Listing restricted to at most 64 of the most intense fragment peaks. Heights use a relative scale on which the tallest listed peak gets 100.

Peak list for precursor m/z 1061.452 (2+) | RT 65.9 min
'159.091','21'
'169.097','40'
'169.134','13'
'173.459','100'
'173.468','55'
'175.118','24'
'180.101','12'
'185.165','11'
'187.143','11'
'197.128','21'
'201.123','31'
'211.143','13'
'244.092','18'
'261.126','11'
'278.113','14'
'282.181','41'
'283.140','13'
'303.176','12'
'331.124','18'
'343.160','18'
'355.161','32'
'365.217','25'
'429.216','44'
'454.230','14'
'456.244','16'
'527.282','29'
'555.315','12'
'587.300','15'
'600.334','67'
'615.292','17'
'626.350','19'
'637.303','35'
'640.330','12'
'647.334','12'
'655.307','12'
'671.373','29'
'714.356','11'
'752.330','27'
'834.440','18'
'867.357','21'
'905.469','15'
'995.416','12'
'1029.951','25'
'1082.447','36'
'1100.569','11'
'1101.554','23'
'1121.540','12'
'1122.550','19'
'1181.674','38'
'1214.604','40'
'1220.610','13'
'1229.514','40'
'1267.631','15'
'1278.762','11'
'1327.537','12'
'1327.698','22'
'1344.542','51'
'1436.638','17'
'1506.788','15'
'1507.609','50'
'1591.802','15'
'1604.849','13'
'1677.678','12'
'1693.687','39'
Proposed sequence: PALM(ox)WYDFSQDDSNNFR, secure, 99%
PTMs: oxidation on M4
Formula: C94H128N24O31S
Theoretical neutral mass: 2120.8898 Da
Matched intensity: 37%
Measured neutral mass: 2120.889 Da
Residues the ladder does not order: P1-A2, S13-F16
Labelled peaks:
159.09	immonium W
169.10	b2
175.12	y1
282.18	b3
331.12	SQD internal
365.22	b4-CH4SO
429.22	b4
587.30	a5
615.29	b5
637.30	y5
714.36	b6-CH4SO
752.33	y6
867.36	y7
995.42	y8
1082.45	y9
1229.51	y10
1344.54	y11
1507.61	y12
1693.69	y13

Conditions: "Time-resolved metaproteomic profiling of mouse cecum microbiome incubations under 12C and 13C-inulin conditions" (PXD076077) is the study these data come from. Digestion protease: trypsin. Spectra were acquired by HCD fragmentation; the instrument was Orbitrap Fusion.